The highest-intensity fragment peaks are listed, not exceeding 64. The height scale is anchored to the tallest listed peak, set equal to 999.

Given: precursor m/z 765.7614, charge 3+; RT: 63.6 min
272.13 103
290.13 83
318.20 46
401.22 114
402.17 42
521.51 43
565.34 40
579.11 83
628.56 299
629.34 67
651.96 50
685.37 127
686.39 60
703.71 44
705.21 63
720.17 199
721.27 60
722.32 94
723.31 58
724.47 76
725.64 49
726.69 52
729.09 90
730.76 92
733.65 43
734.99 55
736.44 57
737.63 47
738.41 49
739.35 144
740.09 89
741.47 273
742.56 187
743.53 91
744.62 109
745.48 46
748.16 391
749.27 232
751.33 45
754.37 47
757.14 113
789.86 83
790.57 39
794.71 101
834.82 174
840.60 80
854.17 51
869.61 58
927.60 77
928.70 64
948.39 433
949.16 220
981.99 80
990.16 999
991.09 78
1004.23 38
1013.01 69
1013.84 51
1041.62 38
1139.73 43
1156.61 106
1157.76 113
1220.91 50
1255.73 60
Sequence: (cam)-FLPSEQIQGVVISVINLEPR
Match confidence: low
Could also be: n/a
Peak identities:
y(2)+: 272.13
a(2)+: 290.13
b(2)+: 318.20
y(3)+: 401.22
y(3)+ M+1: 402.17
b(10)++: 579.11
b(11)++: 628.56
b(12)++: 685.37
y(6)-NH3+: 724.47
y(6)+: 741.47
b(15)++: 834.82
y(7)+: 840.60
y(8)+: 927.60
b(17)++: 948.39
y(10)+: 1139.73
b(10)+: 1156.61
b(11)+: 1255.73

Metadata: Species: Homo sapiens. Sample conditions: material: nucleus pulposus tissue; extract: total protein (RIPA and 2% SDS), SDS-PAGE pre-fractionated. Digestion enzyme: trypsin. Recorded with CID fragmentation (instrument: LTQ Orbitrap Velos). The fragment scans are low resolution (about ±0.5 m/z).